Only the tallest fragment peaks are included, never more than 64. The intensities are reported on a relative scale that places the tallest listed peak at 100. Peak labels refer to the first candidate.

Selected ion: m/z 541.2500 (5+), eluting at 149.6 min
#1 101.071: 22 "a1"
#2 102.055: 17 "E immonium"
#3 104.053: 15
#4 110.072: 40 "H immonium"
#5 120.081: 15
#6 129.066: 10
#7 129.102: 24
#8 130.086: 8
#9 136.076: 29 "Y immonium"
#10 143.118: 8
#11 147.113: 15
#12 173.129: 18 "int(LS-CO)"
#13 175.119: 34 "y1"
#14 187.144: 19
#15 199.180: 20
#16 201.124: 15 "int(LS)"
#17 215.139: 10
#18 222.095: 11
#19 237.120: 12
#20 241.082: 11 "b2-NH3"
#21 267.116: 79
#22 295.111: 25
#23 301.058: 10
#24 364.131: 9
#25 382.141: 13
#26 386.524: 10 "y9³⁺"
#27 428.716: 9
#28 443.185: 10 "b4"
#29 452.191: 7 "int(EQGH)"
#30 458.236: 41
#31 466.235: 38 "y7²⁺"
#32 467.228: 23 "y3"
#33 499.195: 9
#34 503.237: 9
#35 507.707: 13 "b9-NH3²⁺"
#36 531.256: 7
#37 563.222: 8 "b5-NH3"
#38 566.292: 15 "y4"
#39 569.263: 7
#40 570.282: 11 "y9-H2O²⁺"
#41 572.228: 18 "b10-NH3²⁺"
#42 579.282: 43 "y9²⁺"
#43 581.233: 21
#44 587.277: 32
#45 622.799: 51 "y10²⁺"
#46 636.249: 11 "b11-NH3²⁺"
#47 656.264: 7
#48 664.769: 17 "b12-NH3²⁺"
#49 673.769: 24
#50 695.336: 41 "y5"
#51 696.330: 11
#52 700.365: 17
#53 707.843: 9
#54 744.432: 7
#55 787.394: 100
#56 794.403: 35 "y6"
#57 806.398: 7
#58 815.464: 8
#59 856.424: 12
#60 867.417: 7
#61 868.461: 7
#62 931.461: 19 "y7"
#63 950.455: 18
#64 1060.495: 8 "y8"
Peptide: QEQGHHGQEEQGLSPEHVEVYER [confident, 99%]
Theoretical neutral mass: 2701.2117 Da; Error: +0.7 ppm; Intensity explained: 46%; Organism: Homo sapiens; Precursor neutral mass: 2701.214 Da; Order taken from the database: Q1-G4, H5-L13, Y21-E22

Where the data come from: The sample was sourced from Homo sapiens. Experimental condition: material: ejaculated spermatozoa. Fragmented by HCD.